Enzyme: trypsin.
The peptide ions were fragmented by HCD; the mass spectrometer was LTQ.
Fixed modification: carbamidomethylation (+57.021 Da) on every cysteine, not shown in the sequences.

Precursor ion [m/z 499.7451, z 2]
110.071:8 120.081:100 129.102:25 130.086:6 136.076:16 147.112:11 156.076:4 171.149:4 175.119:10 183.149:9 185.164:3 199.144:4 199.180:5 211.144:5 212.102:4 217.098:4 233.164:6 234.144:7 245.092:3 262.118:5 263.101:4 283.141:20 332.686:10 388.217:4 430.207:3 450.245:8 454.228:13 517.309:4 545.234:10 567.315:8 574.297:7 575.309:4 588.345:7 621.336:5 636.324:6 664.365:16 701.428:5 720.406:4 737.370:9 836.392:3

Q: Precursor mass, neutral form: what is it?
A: M = (m/z − 1.00728) × 2 = 997.476 Da.

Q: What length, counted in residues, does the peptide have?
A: 7 residues long.

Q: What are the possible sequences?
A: FNTWFQR (confidence 0.95)

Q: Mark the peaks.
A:
  175.119 y1
  450.245 y3
  636.324 y4
  737.370 y5
  262.118 b2
  245.092 b2-NH3
  120.081 F immonium
Likely interfering peptide: KYPGGAFDPLGYSK (3+), giving y1 147.112, y2 234.144, y4 454.228, y5 567.315, b6 574.297, y6 664.365, b8 836.392